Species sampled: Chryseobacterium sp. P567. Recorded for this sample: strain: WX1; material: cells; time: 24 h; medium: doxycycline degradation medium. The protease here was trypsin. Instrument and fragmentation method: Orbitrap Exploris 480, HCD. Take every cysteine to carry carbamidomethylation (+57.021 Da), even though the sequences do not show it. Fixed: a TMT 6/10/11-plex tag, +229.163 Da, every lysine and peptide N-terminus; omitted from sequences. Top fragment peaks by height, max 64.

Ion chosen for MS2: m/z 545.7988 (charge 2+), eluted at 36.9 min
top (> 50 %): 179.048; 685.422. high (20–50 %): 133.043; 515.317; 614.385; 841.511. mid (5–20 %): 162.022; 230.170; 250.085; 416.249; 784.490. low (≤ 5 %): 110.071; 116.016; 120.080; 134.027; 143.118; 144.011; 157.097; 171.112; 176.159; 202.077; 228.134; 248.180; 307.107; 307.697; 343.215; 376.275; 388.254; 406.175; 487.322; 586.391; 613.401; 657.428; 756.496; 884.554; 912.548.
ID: WVVAVGAC
How sure: firm
Chemical formula: C47[13C]4H80N11[15N]O12S | Precursor error: -1.2 ppm | Cleavages seen: 7 of 7 | Residues whose order the peaks leave open: none
What each peak is: 133.043 (immonium C(cam)) | 143.118 (internal VA-CO) | 157.097 (internal VG) | 171.112 (internal VA) | 179.048 (y1) | 228.134 (internal AVG) | 230.170 (intact tag) | 250.085 (y2) | 307.107 (y3) | 388.254 (a1) | 406.175 (y4) | 416.249 (b1) | 487.322 (a2) | 515.317 (b2) | 586.391 (a3) | 614.385 (b3) | 657.428 (a4) | 685.422 (b4) | 756.496 (a5) | 784.490 (b5) | 841.511 (b6) | 884.554 (a7) | 912.548 (b7)